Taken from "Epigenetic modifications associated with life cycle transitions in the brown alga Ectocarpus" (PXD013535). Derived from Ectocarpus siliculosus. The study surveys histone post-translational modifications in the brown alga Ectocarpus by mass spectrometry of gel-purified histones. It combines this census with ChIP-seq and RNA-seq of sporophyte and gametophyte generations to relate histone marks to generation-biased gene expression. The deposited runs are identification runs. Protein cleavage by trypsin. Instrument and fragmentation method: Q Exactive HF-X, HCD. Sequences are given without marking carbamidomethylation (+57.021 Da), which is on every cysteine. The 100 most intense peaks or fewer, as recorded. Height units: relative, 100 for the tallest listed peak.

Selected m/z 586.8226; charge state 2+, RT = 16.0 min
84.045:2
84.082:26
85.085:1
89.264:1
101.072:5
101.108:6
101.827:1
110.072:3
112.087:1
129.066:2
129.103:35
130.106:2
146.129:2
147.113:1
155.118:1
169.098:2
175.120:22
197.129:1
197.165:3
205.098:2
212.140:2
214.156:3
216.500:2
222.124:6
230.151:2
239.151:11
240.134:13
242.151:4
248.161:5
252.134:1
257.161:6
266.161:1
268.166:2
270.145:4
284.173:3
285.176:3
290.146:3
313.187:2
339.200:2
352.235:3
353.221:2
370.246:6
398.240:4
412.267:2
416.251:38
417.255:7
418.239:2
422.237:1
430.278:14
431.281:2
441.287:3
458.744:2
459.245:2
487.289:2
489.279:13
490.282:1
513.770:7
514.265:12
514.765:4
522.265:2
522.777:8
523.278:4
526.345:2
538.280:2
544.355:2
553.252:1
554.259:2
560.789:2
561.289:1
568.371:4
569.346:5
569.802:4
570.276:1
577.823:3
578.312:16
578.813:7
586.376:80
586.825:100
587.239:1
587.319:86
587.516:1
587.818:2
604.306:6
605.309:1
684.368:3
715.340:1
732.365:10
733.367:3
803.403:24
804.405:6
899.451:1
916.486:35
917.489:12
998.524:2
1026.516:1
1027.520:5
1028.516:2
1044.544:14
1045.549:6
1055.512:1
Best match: KQLAQDAKDR
Est. probability: 0.99
PTMs: none
Theoretical neutral mass: 1171.6309 Da
Mass error: -0.2 ppm
Matched intensity: 55%
Bond coverage: 9 of 9
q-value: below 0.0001
Protein's organism: Ectocarpus siliculosus
Precursor neutral mass: 1171.631 Da
Stretches of unproven order: none
Identified fragments: 84.045 = Q-NH3 immonium | 84.082 = K-NH3 immonium | 85.085 = K-NH3 immonium iso1 | 101.072 = Q immonium | 101.108 = a1 | 112.087 = R-NH3 immonium | 175.120 = y1 | 214.156 = internal-QL-CO | 239.151 = b2-H2O | 240.134 = b2-NH3 | 242.151 = internal-QL | 257.161 = b2 | 290.146 = y2 | 313.187 = internal-QLA | 352.235 = b3-H2O | 353.221 = b3-NH3 | 370.246 = b3 | 418.239 = y3 | 441.287 = b4 | 458.744 = y8++ | 459.245 = y8++ iso1 | 489.279 = y4 | 490.282 = y4 iso1 | 513.770 = y9-H2O++ | 514.265 = y9-NH3++ | 514.765 = y9-NH3++ iso1 | 522.777 = y9++ | 523.278 = y9++ iso1 | 569.346 = b5 | 577.823 = precursor-H2O++ | 578.312 = precursor-NH3++ | 578.813 = precursor-NH3++ iso1 | 586.825 = precursor++ | 604.306 = y5 | 605.309 = y5 iso1 | 684.368 = b6 | 715.340 = y6-NH3 | 732.365 = y6 | 733.367 = y6 iso1 | 803.403 = y7 | 804.405 = y7 iso1 | 899.451 = y8-NH3 | 916.486 = y8 | 917.489 = y8 iso1 | 998.524 = b9 | 1027.520 = y9-NH3 | 1028.516 = y9-NH3 iso1 | 1044.544 = y9 | 1045.549 = y9 iso1